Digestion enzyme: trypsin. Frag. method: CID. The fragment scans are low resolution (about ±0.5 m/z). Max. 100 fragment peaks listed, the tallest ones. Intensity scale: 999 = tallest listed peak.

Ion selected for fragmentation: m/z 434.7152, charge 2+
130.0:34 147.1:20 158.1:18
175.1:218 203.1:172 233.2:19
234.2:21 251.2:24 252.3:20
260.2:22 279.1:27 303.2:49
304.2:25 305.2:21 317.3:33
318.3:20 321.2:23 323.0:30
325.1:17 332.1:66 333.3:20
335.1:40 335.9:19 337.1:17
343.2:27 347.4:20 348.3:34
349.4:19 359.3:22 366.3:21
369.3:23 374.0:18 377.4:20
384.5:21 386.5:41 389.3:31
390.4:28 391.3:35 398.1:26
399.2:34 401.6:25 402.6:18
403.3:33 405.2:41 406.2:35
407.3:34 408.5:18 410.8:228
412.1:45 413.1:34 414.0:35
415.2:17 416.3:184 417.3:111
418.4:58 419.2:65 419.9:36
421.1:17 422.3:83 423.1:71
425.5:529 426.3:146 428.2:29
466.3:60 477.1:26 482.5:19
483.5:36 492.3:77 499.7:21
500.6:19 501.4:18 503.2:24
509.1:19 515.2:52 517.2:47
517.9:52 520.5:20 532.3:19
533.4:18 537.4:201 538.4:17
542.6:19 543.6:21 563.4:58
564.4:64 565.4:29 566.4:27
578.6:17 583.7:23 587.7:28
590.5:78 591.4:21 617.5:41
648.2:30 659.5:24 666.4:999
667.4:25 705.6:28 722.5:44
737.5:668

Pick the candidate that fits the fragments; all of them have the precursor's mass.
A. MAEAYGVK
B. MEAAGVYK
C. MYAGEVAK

MAEAYGVK, candidate A. For the b and y ions, the match counts are 14 for A, 10 for B and 9 for C.

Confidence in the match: 99%
Interpreted peaks: 175.1 is a(2) | 203.1 is b(2) | 303.2 is y(3) | 332.1 is b(3) | 403.3 is b(4) | 425.5 is parent-H2O^2 | 466.3 is y(4) | 537.4 is y(5) | 538.4 is y(5) 13C | 666.4 is y(6) | 667.4 is y(6) 13C | 737.5 is y(7)